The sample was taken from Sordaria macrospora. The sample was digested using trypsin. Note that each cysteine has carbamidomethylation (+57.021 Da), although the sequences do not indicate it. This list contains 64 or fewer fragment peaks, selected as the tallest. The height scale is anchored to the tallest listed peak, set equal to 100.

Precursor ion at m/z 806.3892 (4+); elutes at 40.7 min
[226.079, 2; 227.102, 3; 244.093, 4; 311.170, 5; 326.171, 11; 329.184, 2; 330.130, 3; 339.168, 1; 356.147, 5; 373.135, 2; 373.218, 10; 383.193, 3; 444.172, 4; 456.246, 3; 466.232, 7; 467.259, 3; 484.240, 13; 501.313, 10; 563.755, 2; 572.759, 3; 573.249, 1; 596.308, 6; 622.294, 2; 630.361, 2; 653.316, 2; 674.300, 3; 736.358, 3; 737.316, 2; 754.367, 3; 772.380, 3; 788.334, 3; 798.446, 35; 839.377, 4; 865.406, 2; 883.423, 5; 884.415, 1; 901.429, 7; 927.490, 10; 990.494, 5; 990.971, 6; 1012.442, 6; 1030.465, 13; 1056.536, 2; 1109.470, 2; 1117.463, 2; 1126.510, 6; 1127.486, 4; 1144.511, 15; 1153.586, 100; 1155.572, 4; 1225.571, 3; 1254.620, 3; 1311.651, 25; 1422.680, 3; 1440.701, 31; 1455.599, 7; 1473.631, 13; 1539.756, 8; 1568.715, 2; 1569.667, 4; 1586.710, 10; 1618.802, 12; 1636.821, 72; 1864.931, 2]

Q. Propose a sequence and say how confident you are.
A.
- EGGLKEGTEENVDDLPVEGTPEEPAEKPTR	almost certain, 99%

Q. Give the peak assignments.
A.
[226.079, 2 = b3-H2O; 227.102, 3 = internal PE; 244.093, 4 = b3; 311.170, 5 = internal AEK-H2O; 326.171, 11 = internal DLP; 329.184, 2 = internal AEK; 330.130, 3 = internal VDD; 339.168, 1 = b4-H2O; 356.147, 5 = internal PEE; 373.135, 2 = internal EEN; 373.218, 10 = y3; 383.193, 3 = internal PVEG; 444.172, 4 = internal NVDD; 456.246, 3 = internal EKPT; 466.232, 7 = n/a; 467.259, 3 = b5-H2O; 484.240, 13 = internal PVEGT; 501.313, 10 = y4; 563.755, 2 = b11-H2O^2; 572.759, 3 = b11^2; 573.249, 1 = n/a; 596.308, 6 = b6-H2O; 622.294, 2 = b12^2; 630.361, 2 = y5; 653.316, 2 = b7-H2O; 674.300, 3 = n/a; 736.358, 3 = n/a; 737.316, 2 = b14^2; 754.367, 3 = b8-H2O; 772.380, 3 = b8; 788.334, 3 = n/a; 798.446, 35 = y7; 839.377, 4 = n/a; 865.406, 2 = n/a; 883.423, 5 = b9-H2O; 884.415, 1 = n/a; 901.429, 7 = b9; 927.490, 10 = y8; 990.494, 5 = y18^2; 990.971, 6 = n/a; 1012.442, 6 = b10-H2O; 1030.465, 13 = b10; 1056.536, 2 = y9; 1109.470, 2 = n/a; 1117.463, 2 = n/a; 1126.510, 6 = b11-H2O; 1127.486, 4 = b11-NH3; 1144.511, 15 = b11; 1153.586, 100 = y10; 1155.572, 4 = n/a; 1225.571, 3 = b12-H2O; 1254.620, 3 = y11; 1311.651, 25 = y12; 1422.680, 3 = y13-H2O; 1440.701, 31 = y13; 1455.599, 7 = n/a; 1473.631, 13 = b14; 1539.756, 8 = y14; 1568.715, 2 = b15-H2O; 1569.667, 4 = b15-NH3; 1586.710, 10 = b15; 1618.802, 12 = y15-H2O; 1636.821, 72 = y15; 1864.931, 2 = y17]

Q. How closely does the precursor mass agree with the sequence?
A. We calculate m/z 806.3876, so the error is +2.0 ppm.